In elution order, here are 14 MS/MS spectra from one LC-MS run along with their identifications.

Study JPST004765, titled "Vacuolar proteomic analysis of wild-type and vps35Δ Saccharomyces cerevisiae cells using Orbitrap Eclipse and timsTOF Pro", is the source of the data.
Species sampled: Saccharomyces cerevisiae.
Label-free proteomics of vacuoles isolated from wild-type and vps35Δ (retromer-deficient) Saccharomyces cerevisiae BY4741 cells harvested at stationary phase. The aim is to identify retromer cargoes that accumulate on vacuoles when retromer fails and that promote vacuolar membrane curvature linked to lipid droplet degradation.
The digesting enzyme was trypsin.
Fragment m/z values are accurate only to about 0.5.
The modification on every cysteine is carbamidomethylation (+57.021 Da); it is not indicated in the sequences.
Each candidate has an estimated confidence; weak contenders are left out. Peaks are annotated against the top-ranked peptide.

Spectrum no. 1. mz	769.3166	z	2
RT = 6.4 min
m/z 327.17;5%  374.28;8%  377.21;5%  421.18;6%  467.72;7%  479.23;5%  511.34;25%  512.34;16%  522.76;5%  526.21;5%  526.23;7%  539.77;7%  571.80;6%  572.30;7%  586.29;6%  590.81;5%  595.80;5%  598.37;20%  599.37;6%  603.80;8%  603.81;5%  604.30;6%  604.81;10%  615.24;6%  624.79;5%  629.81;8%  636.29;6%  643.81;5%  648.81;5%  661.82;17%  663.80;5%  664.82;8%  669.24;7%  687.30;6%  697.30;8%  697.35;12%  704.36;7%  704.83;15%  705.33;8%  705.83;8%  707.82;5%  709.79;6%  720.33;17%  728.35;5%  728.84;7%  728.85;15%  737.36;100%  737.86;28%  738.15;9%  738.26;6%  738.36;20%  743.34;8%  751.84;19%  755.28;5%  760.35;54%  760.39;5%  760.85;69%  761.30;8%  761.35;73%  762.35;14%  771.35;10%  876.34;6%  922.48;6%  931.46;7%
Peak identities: 374.28 (y3 +LNK), 511.34 (y4 +H), 598.37 (y5 +S), 931.46 (y8 +M(+15.99)DA), 603.80 (y10++ +QM(+15.99)), 704.83 (y12++ +SD), 760.35 (p-H2O++), 599.37 (y5 13C)
Proposed peptide: ESDQM(+15.99)M(+15.99)DASHLNK (confidence 99%)
Modified residues: oxidation on M5 and oxidation on M6 | Matched intensity: 17% | Order taken from the database: S2-D3, Q4-M5, M6-A8, L11-K13

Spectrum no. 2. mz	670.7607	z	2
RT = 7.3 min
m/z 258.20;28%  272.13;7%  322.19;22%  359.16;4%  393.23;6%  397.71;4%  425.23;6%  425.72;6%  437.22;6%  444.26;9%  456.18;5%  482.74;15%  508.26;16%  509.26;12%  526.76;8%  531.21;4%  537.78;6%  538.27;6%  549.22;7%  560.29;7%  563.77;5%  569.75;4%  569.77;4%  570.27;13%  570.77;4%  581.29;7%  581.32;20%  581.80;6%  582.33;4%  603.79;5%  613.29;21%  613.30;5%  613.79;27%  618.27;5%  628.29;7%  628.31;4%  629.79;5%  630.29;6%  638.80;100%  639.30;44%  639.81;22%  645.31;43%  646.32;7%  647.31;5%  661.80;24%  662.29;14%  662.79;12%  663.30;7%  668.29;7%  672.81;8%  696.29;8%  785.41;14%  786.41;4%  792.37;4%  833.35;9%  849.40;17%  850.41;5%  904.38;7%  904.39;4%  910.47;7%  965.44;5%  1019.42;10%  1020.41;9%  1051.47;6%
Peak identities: 322.19 (y2 +M(+15.99)R), 437.22 (y3 +D), 508.26 (y4 +A), 645.31 (y5 +H), 792.37 (y6 +F), 849.40 (y7 +G), 425.23 (y7++), 482.74 (y8++ +D), 1051.47 (y9 +S), 569.75 (y10++ +S), 613.29 (y11++ +S), 549.22 (b6), 696.29 (b7 +F), 833.35 (b8 +H), 904.38 (b9 +A), 1019.42 (b10 +D), 628.29 (y5-NH3), 272.13 (b3-H2O), 359.16 (b4-H2O), 531.21 (b6-H2O), 668.29 (a7), 661.80 (p-H2O++), 646.32 (y5 13C), 850.41 (y7 13C)
Proposed peptide: DSSSDGFHADM(+15.99)R (confidence 99%)
Modified residues: oxidation on M11 | Matched intensity: 36% | Order taken from the database: M11-R12

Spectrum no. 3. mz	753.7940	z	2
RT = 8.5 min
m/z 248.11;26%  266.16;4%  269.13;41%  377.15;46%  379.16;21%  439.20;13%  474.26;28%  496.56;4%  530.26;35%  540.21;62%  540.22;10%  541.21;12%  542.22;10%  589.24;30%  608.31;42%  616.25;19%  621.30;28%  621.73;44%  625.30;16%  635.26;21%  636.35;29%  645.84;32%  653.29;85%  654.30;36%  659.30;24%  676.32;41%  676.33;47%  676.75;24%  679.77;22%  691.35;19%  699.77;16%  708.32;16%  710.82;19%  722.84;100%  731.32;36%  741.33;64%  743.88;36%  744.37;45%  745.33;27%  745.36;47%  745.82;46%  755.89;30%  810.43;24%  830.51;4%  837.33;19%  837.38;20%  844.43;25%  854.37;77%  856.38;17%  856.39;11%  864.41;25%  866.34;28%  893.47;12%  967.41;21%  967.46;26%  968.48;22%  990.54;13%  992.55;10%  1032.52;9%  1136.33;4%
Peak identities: 854.37 (y7), 967.46 (y8 +I), 248.11 (b2 +SC), 377.15 (b3 +E), 540.21 (b4 +Y), 625.30 (a5), 635.26 (b5-H2O or y5-H2O), 653.29 (y5 or b5), 837.33 (b7-NH3 or y7-NH3)
Proposed peptide: SCEYINSSDEM(+15.99)R (confidence 90%)
Modified residues: oxidation on M11 | Matched intensity: 22% | Order taken from the database: S1-C2, N6-R12

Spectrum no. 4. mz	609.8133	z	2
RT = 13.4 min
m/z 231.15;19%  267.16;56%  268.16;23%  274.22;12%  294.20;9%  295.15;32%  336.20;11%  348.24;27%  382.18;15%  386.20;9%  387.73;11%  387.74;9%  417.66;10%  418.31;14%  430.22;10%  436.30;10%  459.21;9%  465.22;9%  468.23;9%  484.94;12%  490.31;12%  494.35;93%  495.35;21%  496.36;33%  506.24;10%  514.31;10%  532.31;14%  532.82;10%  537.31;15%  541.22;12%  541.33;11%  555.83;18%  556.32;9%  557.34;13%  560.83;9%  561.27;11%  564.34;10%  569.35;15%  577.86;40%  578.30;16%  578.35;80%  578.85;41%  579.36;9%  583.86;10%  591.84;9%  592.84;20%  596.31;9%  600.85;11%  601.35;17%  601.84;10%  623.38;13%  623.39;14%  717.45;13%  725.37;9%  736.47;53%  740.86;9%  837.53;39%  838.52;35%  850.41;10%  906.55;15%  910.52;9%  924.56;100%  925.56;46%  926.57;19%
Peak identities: 494.35 (y4), 623.39 (y5 +E), 736.47 (y6 +L), 837.53 (y7 +T), 924.56 (y8 +S), 295.15 (b2 +M(+15.99)F), 382.18 (b3 +S), 596.31 (b5 +TL), 725.37 (b6 +E), 906.55 (y8-H2O), 465.22 (b4-H2O), 578.30 (b5-H2O), 267.16 (a2), 600.85 (p-H2O++), 495.35 (y4 13C), 925.56 (y8 13C)
Proposed peptide: M(+15.99)FSTLEPLHK (confidence 99%)
Modified residues: oxidation on M1 | Matched intensity: 42% | Order taken from the database: M1-F2, P7-K10

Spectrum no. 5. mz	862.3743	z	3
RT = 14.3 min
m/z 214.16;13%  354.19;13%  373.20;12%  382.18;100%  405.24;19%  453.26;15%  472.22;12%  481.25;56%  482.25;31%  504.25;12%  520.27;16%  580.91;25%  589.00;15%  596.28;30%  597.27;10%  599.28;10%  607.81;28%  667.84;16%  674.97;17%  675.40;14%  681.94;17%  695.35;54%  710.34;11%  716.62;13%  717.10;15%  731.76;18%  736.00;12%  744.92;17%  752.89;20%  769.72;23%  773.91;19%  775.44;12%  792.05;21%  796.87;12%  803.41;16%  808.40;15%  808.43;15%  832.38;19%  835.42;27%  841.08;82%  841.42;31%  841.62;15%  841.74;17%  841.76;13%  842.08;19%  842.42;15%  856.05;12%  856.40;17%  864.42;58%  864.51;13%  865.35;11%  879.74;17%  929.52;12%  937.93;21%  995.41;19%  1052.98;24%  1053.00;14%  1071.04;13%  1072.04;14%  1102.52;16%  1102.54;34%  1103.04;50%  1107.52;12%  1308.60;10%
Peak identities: 405.24 (y3 +EEK), 520.27 (y4 +D), 835.42 (y7 +TTL), 1308.60 (y12), 796.87 (y14++ +HM(+15.99)), 832.38 (y15++ +A), 995.41 (y18++ +VIN), 1052.98 (y19++ +D), 1102.54 (y20++ +V), 382.18 (b3 +M(+15.99)AY), 481.25 (b4 +V), 596.28 (b5 +D), 695.35 (b6 +V), 808.40 (b7 +I), 667.84 (b12++), 354.19 (a3), 453.26 (a4), 856.40 (p-H2O+++), 597.27 (b5 13C)
Proposed peptide: M(+15.99)AYVDVINAHM(+15.99)GADDDTTLDEEK (confidence 99%)
Modified residues: oxidation on M1 and oxidation on M11 | Matched intensity: 37% | Order taken from the database: M1-Y3, H10-M11, A13-D16, T17-L19, E21-K23

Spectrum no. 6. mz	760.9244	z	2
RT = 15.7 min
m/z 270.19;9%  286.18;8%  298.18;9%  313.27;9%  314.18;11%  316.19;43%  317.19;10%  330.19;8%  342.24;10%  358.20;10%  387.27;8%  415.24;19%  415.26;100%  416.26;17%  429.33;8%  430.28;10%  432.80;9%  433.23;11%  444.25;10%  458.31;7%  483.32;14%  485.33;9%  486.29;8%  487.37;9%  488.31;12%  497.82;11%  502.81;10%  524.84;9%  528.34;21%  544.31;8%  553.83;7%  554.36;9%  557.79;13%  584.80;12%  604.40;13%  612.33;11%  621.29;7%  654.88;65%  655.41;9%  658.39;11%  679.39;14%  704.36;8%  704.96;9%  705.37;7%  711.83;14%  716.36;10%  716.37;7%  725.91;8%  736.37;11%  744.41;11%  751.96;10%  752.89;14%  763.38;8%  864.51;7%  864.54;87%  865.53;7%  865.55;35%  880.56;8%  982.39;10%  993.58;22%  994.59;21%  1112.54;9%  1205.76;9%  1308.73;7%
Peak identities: 387.27 (y3 +VLR), 864.54 (y8), 432.80 (y8++), 993.58 (y9 +E), 553.83 (y10++ +L), 1205.76 (y11 +V), 316.19 (b3 +DTV), 415.26 (b4 +V), 528.34 (b5 +L), 270.19 (y2-H2O), 298.18 (b3-H2O), 736.37 (b7-H2O), 880.56 (b9-H2O), 751.96 (p-H2O++), 416.26 (b4 13C), 865.53 (y8 13C)
Proposed peptide: DTVVLEPSGHVVLR (confidence 90%)
Modified residues: none | Matched intensity: 40% | Order taken from the database: D1-V3, P7-V11, V12-R14

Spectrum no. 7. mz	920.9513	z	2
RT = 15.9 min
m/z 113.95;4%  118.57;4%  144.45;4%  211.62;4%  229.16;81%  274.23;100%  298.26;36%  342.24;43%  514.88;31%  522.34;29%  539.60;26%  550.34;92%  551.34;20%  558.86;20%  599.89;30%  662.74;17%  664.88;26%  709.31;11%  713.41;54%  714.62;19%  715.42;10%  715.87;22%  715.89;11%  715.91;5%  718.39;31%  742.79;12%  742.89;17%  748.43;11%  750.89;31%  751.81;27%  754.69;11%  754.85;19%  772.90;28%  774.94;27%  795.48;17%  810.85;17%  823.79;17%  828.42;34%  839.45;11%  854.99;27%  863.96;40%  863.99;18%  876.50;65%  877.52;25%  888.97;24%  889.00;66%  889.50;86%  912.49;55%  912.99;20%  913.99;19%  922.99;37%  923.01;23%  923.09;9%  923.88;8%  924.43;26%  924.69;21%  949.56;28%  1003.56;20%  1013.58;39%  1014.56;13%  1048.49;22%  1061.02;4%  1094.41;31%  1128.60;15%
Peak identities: 274.23 (y2 +VR), 748.43 (y6), 876.50 (y7 +Q), 1013.58 (y8 +H), 1128.60 (y9 +D), 229.16 (b2 +DL), 342.24 (b3 +L), 550.34 (b5 +AH), 713.41 (b6 +Y), 828.42 (b7 +D), 522.34 (a5), 551.34 (b5 13C), 877.52 (y7 13C), 1014.56 (y8 13C)
Proposed peptide: DLLAHYDHQIVM(+15.99)DVR (confidence 99%)
Modified residues: oxidation on M12 | Matched intensity: 36% | Order taken from the database: D1-L2, A4-H5, I10-D13, V14-R15

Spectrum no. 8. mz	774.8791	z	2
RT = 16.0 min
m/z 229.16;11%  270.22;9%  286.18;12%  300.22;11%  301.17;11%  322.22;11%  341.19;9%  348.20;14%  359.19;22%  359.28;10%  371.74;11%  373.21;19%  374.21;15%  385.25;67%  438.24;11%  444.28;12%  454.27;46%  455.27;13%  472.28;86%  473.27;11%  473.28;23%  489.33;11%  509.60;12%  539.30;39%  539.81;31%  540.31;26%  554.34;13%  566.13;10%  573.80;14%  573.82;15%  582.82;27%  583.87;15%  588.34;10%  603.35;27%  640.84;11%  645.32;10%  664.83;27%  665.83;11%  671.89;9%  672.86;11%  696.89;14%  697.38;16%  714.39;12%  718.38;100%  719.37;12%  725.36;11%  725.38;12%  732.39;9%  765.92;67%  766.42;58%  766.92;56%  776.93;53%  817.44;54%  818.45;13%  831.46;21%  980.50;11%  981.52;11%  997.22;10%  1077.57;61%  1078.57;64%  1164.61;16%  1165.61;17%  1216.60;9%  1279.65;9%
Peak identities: 359.19 (y3 +AIR), 603.35 (y5 +DE), 718.38 (y6 +D), 817.44 (y7 +V), 980.50 (y8 +Y), 1077.57 (y9 +P), 539.30 (y9++), 1164.61 (y10 +S), 582.82 (y10++), 1279.65 (y11 +D), 696.89 (y12++ +I), 725.38 (y13++ +G), 270.22 (b3 +VGI), 385.25 (b4 +D), 472.28 (b5 +S), 732.39 (b7 +PY), 831.46 (b8 +V), 341.19 (y3-H2O), 454.27 (b5-H2O), 714.39 (b7-H2O), 444.28 (a5), 765.92 (p-H2O++), 455.27 (b5-H2O 13C), 473.27 (b5 13C), 719.37 (y6 13C), 818.45 (y7 13C)
Proposed peptide: VGIDSPYVDDEAIR (confidence 99%)
Modified residues: none | Matched intensity: 53% | Order taken from the database: D10-E11, A12-R14

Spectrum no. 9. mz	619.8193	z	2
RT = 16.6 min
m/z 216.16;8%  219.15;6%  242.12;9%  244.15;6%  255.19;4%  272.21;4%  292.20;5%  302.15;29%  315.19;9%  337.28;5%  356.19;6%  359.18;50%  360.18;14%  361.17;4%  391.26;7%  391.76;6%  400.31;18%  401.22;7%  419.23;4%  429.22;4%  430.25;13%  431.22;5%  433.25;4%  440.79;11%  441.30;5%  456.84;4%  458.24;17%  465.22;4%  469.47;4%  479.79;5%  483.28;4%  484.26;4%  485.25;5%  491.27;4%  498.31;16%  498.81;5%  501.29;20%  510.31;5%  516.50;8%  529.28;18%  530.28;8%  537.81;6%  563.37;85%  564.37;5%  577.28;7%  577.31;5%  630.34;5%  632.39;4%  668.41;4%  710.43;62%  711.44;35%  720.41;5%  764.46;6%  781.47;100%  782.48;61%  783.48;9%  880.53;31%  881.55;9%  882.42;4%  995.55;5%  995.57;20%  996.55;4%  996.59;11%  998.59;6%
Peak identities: 272.21 (y2 +PR), 400.31 (y3 +K), 563.37 (y4 +Y), 710.43 (y5 +F), 781.47 (y6 +A), 391.26 (y6++), 880.53 (y7 +V), 440.79 (y7++), 995.57 (y8 +D), 498.31 (y8++), 244.15 (b2 +GW), 359.18 (b3 +D), 458.24 (b4 +V), 529.28 (b5 +A), 255.19 (y2-NH3), 764.46 (y6-NH3), 216.16 (a2), 430.25 (a4), 501.29 (a5), 360.18 (b3 13C), 530.28 (b5 13C), 564.37 (y4 13C), 711.44 (y5 13C), 782.48 (y6 13C), 881.55 (y7 13C), 996.55 (y8 13C)
Proposed peptide: GWDVAFYKPR (confidence 99%)
Modified residues: none | Matched intensity: 73% | Order taken from the database: G1-W2, P9-R10

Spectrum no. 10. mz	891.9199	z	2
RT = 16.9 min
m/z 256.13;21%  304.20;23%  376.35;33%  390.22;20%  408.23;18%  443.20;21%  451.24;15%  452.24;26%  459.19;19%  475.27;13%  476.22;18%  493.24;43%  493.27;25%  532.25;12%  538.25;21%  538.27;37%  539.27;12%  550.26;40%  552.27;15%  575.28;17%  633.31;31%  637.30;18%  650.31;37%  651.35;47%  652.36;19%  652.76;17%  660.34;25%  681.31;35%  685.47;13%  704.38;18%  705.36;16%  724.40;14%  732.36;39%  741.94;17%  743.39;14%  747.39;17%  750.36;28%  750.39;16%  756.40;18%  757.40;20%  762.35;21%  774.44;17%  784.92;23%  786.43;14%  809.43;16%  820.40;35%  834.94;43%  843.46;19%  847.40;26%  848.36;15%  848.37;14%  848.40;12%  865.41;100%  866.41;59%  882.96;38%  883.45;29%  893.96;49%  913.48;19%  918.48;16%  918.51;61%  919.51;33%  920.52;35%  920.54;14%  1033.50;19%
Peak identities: 304.20 (y2 +ER), 451.24 (y3 +M(+15.99)), 538.27 (y4 +S), 651.35 (y5 +L), 918.51 (y8 +PGL), 1033.50 (y9 +D), 834.94 (y16++), 493.24 (b5), 550.26 (b6 +G), 637.30 (b7 +S), 750.36 (b8 +L), 865.41 (b9 +D), 256.13 (b3-NH3), 475.27 (b5-H2O), 476.22 (b5-NH3), 532.25 (b6-H2O), 732.36 (b8-H2O), 847.40 (b9-H2O), 408.23 (a4), 882.96 (p-H2O++), 539.27 (y4 13C), 652.36 (y5 13C), 866.41 (b9 13C), 919.51 (y8 13C)
Proposed peptide: NTGYGGSLDPGLLSM(+15.99)ER (confidence 99%)
Modified residues: oxidation on M15 | Matched intensity: 48% | Order taken from the database: T2-G5, P10-L12, E16-R17

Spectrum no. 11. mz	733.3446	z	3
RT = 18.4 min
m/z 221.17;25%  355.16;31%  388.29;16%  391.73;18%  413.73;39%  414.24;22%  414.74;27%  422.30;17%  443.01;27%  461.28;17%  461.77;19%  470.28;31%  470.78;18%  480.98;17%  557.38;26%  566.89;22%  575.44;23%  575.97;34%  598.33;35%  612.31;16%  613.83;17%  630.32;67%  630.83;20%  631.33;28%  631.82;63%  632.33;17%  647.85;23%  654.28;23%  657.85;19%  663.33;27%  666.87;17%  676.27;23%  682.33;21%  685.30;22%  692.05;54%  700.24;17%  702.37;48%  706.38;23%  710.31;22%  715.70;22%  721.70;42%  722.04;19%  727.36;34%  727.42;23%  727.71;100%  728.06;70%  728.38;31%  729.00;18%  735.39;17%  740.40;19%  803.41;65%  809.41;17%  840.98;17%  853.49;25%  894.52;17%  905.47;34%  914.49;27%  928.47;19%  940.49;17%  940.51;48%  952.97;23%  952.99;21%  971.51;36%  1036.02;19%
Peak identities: 221.17 (y3++ +M(+15.99)FK), 702.37 (y5 +FN), 803.41 (y6 +T), 630.32 (y10++), 727.36 (b6), 413.73 (b7++ +V), 470.28 (b8++ +L), 952.97 (b16++), 710.31 (b6-NH3), 809.41 (b7-NH3), 647.85 (b11++ or y16+++), 727.71 (p-H2O+++)
Proposed peptide: QENFAHVLPEETTFNM(+15.99)FK (confidence 90%)
Modified residues: oxidation on M16 | Matched intensity: 27% | Order taken from the database: Q1-H6, P9-T12, F14-N15, F17-K18

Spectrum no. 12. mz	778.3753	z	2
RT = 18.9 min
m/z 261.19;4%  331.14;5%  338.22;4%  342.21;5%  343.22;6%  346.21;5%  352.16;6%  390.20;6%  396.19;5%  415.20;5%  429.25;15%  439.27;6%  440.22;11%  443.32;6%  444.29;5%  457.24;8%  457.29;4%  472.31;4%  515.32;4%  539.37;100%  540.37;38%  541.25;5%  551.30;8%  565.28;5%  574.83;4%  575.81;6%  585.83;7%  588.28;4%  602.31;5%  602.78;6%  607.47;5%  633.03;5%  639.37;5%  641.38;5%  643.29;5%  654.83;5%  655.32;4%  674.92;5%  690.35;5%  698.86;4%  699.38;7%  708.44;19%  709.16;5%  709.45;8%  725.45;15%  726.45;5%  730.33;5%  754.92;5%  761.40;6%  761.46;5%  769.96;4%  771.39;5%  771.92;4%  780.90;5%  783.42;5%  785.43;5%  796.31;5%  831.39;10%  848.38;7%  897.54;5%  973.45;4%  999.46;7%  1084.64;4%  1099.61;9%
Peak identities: 539.37 (y5), 725.45 (y6 +W), 897.54 (y8 +AT), 1099.61 (y10 +SD), 457.24 (b5), 730.33 (b8 +SDA), 831.39 (b9 +T), 708.44 (y6-NH3), 439.27 (b5-H2O), 440.22 (b5-NH3), 641.38 (b7-H2O), 999.46 (b10-H2O), 429.25 (a5), 540.37 (y5 13C), 726.45 (y6 13C)
Proposed peptide: DGNGLSDATWPPGLR (confidence 90%)
Modified residues: none | Matched intensity: 51% | Order taken from the database: D1-L5, S6-D7, P11-R15

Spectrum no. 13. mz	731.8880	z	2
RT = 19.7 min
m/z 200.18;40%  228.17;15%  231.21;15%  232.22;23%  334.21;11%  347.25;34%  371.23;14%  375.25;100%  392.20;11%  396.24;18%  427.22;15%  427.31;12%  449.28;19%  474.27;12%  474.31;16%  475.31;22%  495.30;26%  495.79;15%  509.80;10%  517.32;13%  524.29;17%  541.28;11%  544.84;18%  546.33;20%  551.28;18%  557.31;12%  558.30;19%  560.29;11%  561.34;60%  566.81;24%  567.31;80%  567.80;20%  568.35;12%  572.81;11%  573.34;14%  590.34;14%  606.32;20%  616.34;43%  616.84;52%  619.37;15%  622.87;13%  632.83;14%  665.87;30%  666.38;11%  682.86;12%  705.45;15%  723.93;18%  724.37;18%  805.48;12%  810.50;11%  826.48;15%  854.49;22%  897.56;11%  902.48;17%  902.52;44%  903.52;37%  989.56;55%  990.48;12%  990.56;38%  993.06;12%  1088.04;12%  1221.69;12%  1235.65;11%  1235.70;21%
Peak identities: 805.48 (y7), 902.52 (y8 +P), 989.56 (y9 +S), 495.30 (y9++), 544.84 (y10++ +V), 1235.70 (y11 +F), 228.17 (b2 +NI), 474.31 (b4 +FV), 561.34 (b5 +S), 200.18 (a2), 347.25 (a3), 375.25 (y3 or b3), 990.48 (y9 13C)
Proposed peptide: NIFVSPSLTEIDK (confidence 85%)
Modified residues: none | Matched intensity: 32% | Order taken from the database: N1-I2, S7-K13

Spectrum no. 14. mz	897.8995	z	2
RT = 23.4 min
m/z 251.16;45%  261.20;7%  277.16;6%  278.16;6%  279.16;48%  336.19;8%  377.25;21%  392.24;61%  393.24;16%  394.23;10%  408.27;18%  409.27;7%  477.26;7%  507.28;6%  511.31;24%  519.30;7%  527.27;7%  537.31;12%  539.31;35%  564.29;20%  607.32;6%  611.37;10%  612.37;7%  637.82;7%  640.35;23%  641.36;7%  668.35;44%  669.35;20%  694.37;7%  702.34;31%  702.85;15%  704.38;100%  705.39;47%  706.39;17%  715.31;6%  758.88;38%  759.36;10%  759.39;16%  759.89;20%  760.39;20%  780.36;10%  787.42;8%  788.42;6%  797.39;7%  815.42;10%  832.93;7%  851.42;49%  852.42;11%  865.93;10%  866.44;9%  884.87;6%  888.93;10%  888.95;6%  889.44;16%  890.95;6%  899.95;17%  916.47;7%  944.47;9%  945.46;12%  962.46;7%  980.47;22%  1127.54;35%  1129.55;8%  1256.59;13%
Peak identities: 377.25 (y3 +TEK), 607.32 (y5 +TE), 704.38 (y6 +P), 851.42 (y7 +M(+15.99)), 980.47 (y8 +E), 1127.54 (y9 +F), 564.29 (y9++), 1256.59 (y10 +E), 702.34 (y11++ +F), 758.88 (y12++ +L), 279.16 (b2 +MF), 392.24 (b3 +L), 539.31 (b4 +F), 668.35 (b5 +E), 815.42 (b6 +F), 944.47 (b7 +E), 962.46 (y8-H2O), 261.20 (b2-H2O), 797.39 (b6-H2O), 251.16 (a2), 511.31 (a4), 640.35 (a5), 787.42 (a6), 916.47 (a7), 888.93 (p-H2O++), 393.24 (b3 13C), 669.35 (b5 13C), 705.39 (y6 13C), 852.42 (y7 13C)
Proposed peptide: MFLFEFEM(+15.99)PTETEK (confidence 99%)
Modified residues: oxidation on M8 | Matched intensity: 69% | Order taken from the database: M1-F2, T10-E11, T12-K14